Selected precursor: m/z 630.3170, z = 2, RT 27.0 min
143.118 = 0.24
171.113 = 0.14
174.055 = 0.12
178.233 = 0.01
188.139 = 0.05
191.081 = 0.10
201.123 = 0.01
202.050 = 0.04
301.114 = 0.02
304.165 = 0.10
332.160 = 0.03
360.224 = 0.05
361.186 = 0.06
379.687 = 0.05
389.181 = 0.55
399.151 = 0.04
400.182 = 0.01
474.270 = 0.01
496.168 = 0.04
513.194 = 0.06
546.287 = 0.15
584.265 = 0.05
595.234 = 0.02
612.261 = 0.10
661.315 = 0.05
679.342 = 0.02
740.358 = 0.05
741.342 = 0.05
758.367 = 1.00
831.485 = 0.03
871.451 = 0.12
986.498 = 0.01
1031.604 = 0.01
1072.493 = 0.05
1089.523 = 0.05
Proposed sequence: GIW[+31.9898]IPDGENVK
Reliability: 0.90
PTMs: dioxidation on W3 | Calculated mass: 1258.6194 Da | Precursor error: +0.1 ppm | Matched intensity: 85% | Bond coverage: 6 of 10 | Protein match: Receptor tyrosine-protein kinase erbB-2 (ERBB2, P04626) | Neutral mass: 1258.619 Da
Labelled peaks:
143.118 = 0.24 = a2
171.113 = 0.14 = b2
174.055 = 0.12 = ?
178.233 = 0.01 = ?
188.139 = 0.05 = ?
191.081 = 0.10 = ?
201.123 = 0.01 = ?
202.050 = 0.04 = ?
301.114 = 0.02 = int(GEN)
304.165 = 0.10 = int(IW[+31.9898]-CO)
332.160 = 0.03 = int(IW[+31.9898])
360.224 = 0.05 = y3
361.186 = 0.06 = a3
379.687 = 0.05 = y7(2+)
389.181 = 0.55 = b3
399.151 = 0.04 = int(PDGE)
400.182 = 0.01 = int(GENV)
474.270 = 0.01 = ?
496.168 = 0.04 = ?
513.194 = 0.06 = int(PDGEN)
546.287 = 0.15 = y5
584.265 = 0.05 = ?
595.234 = 0.02 = ?
612.261 = 0.10 = int(PDGENV)
661.315 = 0.05 = y6
679.342 = 0.02 = ?
740.358 = 0.05 = y7-H2O
741.342 = 0.05 = y7-NH3
758.367 = 1.00 = y7
831.485 = 0.03 = ?
871.451 = 0.12 = y8
986.498 = 0.01 = ?
1031.604 = 0.01 = ?
1072.493 = 0.05 = y9-NH3
1089.523 = 0.05 = y9

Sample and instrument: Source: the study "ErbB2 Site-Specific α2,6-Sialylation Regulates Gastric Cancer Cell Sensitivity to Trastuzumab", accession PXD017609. The sample was sourced from Homo sapiens. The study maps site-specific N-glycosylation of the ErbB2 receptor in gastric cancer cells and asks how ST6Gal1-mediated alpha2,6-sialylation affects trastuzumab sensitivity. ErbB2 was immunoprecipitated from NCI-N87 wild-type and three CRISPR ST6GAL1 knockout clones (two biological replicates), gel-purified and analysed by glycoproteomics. Sample details: material: ErbB2 immunoprecipitate, gel band. The peptides come from proteins digested with trypsin. Instrument: Orbitrap Fusion (fragmentation by HCD).